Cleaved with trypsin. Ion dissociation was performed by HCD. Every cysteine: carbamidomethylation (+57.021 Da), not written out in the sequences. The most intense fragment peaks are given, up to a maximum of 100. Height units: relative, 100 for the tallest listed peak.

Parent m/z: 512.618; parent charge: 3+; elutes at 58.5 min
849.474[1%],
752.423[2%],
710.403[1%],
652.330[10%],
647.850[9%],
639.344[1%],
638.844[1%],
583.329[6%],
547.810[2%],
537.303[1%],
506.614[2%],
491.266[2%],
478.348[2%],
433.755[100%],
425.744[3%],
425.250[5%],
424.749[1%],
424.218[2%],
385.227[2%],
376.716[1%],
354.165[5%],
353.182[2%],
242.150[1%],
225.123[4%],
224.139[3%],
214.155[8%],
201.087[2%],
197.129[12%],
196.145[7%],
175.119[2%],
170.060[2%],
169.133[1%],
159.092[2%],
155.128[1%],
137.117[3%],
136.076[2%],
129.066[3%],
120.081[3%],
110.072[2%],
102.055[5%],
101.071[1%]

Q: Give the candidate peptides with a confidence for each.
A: QIEALDPPMRLPR
Conf.: 99%

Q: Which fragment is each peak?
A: {"y1": 175.119, "y6++": 385.227, "y7++": 433.755, "y8++": 491.266, "y9++": 547.810, "y10++": 583.329, "y11++": 647.850, "b2": 242.150, "y6-NH3": 752.423, "y6-NH3++": 376.716, "y7-NH3": 849.474, "y11-H2O++": 638.844, "y11-NH3++": 639.344, "b2-H2O": 224.139, "b2-NH3": 225.123, "b3-H2O": 353.182, "b3-NH3": 354.165, "b4-H2O": 424.218, "b5-H2O": 537.303, "b6-H2O": 652.330, "a1": 101.071, "a2": 214.155, "p-H2O+++": 506.614, "internal-EA": 201.087, "immonium E": 102.055}

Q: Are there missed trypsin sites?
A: Total missed: 1 (after R10).

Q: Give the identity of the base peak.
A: Assignment for m/z 433.755: y7++, i.e. the last 7 residues (PPMRLPR), charge 2+.

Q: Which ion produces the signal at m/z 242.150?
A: The peak at m/z 242.150 is assigned to b2, which represents the first 2 residues (QI), charge 1+.